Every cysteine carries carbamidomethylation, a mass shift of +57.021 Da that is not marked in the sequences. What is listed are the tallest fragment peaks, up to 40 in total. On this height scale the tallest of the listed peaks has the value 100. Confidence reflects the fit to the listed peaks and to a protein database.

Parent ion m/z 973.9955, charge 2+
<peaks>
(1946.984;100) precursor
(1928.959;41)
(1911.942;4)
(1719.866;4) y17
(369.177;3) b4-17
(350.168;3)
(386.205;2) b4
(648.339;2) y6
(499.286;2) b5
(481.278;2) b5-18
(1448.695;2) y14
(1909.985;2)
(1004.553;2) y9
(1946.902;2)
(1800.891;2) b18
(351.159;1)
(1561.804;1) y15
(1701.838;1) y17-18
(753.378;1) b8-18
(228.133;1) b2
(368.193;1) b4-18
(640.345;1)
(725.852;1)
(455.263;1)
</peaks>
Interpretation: QVGTISANGDKEVGEMIAK
Confidence: highly likely
Mods: none; Chemical formula: C81H139N23O30S; Monoisotopic mass: 1945.9779 Da; Mass error: -0.7 ppm; Matched intensity: 70%; Bonds covered: 6 of 18; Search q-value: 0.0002; Source protein: Chaperonin GroEL (groEL, B8H163); Residues: 146-164; Taxon: Caulobacter vibrioides; Cleavage: one end was not made by the enzyme; Order taken from the database: Q1-V2, G3-T4, S6-D10, K11-V13, G14-A18

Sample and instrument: Species sampled: Caulobacter vibrioides NA1000. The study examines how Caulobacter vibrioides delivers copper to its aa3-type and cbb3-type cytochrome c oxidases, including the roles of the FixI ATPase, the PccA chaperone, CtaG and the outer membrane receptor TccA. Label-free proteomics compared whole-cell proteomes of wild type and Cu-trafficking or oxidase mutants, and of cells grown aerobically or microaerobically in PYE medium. The digesting enzyme was trypsin. What were the spectra measured on? timsTOF Pro.